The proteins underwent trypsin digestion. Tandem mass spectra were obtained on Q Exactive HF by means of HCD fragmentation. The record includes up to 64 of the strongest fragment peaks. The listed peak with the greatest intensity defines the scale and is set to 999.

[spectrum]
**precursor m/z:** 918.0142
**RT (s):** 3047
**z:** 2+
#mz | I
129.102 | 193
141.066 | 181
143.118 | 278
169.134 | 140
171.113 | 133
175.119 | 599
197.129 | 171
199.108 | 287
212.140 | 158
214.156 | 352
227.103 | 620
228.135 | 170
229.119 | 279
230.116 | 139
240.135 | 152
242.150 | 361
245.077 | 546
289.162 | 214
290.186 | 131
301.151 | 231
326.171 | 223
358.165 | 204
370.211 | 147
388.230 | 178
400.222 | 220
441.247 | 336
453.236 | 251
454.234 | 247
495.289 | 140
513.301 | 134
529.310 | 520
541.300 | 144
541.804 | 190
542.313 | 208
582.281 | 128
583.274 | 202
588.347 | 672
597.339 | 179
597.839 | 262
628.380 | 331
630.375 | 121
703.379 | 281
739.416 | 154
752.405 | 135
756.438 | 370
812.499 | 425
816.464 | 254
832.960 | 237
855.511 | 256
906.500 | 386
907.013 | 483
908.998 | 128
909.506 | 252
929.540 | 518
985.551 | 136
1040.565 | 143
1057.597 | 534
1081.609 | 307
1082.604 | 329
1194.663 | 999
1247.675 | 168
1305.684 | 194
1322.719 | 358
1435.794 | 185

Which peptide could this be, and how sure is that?
VATGALQHQLLDSIGGVR, 0.99

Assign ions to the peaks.
a2: 143.12
b2: 171.11
y1: 175.12
int LQ-CO: 214.16
int IGG: 228.14
int LD: 229.12
int ATG: 230.12
int LQ: 242.15
int ATGA: 301.15
int GALQ: 370.21
y4: 388.23
b5: 400.22
b6-H2O: 495.29
b6: 513.30
y10 2+: 529.31
y6: 588.35
y11 2+: 597.84
y7: 703.38
y8: 816.46
y16 2+: 832.96
precursor-H2O 2+: 909.00
precursor-NH3 2+: 909.51
y9: 929.54
y10-NH3: 1040.57
y10: 1057.60
y11: 1194.66
b12: 1247.68
y12-NH3: 1305.68
y12: 1322.72
y13: 1435.79

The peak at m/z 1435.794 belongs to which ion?
That's y13 at m/z 1435.794, in other words the last 13 residues (LQHQLLDSIGGVR), charge 1+.

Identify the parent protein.
ABC transporter ATP-binding protein/permease (OGH68_30840, A0ABY6IEK2), residues 208 to 225.

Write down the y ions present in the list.
y1, y4, y6, y7, y8, y9, y10, y11, y12, y13 and y16.